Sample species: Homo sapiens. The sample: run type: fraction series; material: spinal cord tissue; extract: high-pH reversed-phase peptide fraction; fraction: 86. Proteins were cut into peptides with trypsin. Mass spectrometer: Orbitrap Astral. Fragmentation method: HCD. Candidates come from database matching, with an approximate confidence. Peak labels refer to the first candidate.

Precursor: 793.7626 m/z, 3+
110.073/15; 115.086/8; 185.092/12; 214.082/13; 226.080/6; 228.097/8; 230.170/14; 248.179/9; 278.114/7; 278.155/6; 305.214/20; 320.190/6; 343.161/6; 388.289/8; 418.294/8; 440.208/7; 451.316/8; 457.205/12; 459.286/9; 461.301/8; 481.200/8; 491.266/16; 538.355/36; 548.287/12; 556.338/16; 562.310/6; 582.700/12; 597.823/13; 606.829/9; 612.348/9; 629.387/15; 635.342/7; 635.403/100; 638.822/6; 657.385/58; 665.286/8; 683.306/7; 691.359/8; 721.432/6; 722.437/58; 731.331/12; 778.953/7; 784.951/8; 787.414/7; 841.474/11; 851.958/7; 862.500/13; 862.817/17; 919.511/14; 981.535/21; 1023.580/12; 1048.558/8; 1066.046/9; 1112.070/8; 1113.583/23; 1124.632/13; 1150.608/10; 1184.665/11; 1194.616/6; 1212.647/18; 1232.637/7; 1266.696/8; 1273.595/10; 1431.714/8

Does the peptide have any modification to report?
Yes, list a TMTpro tag on the N-terminus, citrullination on R15 and a TMTpro tag on K19.

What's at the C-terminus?
Lysine, i.e. K.

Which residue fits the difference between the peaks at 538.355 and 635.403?
With a residue mass of 97.053, proline (P) matches the gap of 97.048.

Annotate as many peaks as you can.
451.316 [y1]; 538.355 [y2]; 635.403 [y3]; 722.437 [y4]; 1023.580 [y7]; 1266.696 [y10]; 459.286 [b2]; 556.338 [b3]; 657.385 [b4]; 841.474 [b6]; 1113.583 [b9]; 1212.647 [b10]; 862.500 [y5-NH3]; 919.511 [y6-NH3]; 1150.608 [y9-NH3]; 981.535 [b8-H2O]; 185.092 [internal-PS]; 343.161 [internal-TPSG]; 457.205 [internal-PSGTN]; 305.214 [whole tag]

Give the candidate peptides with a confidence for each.
(+304.21)-PGPTPSGTNVGSSGR(+0.98)SPSK(+304.21)
P(correct): 90%
Runners-up: none close

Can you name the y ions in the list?
y1, y2, y3, y4, y7 and y10.

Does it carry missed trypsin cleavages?
None.